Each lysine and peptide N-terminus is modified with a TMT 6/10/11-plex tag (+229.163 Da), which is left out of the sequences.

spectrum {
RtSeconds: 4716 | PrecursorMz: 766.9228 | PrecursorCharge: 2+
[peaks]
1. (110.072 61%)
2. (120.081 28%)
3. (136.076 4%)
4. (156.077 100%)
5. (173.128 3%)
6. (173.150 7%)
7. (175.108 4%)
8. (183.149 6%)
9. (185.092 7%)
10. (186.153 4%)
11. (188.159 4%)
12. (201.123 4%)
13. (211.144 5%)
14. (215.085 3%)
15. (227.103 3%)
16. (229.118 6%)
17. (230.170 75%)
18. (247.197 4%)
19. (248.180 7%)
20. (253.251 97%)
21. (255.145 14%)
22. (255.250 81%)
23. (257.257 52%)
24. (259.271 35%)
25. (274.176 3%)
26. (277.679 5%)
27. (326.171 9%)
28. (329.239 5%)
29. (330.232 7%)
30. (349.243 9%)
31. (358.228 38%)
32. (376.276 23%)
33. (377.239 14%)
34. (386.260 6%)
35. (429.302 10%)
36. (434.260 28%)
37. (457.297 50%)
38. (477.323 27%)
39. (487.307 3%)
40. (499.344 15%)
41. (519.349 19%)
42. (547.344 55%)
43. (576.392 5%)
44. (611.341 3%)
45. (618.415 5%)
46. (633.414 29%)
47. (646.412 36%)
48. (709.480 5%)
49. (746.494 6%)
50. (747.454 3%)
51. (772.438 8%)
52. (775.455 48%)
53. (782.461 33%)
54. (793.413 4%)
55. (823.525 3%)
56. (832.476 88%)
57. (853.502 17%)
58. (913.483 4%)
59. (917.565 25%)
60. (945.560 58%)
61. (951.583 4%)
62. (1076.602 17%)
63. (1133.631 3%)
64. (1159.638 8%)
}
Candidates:
* FGIVEGLMTTVH (0.99)
Modifications: only the fixed ones; Chemical formula: C67[13C]4H114N15[15N]O19S; Bond coverage: 10 of 11; Neutral mass: 1531.831 Da; Specificity: one end was not made by the enzyme; Stretches of unproven order: none
Peak labels: H immonium 110.072; F immonium 120.081; y1 156.077; internal-TV-CO 173.128; internal-TV 201.123; internal-VE 229.118; cleaved tag 230.170; y2 255.145; a1 349.243; b1 377.239; b2 434.260; a3 519.349; b3 547.344; a4 618.415; b4 646.412; b5 775.455; b6 832.476; a7 917.565; b7 945.560; b8 1076.602; b9-H2O 1159.638

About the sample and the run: Origin (species): Lathyrus oleraceus subsp. oleraceus. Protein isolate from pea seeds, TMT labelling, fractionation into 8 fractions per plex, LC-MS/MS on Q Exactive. Sample conditions: material: seed protein isolate. Proteins were digested with trypsin. Acquisition was done on Q Exactive.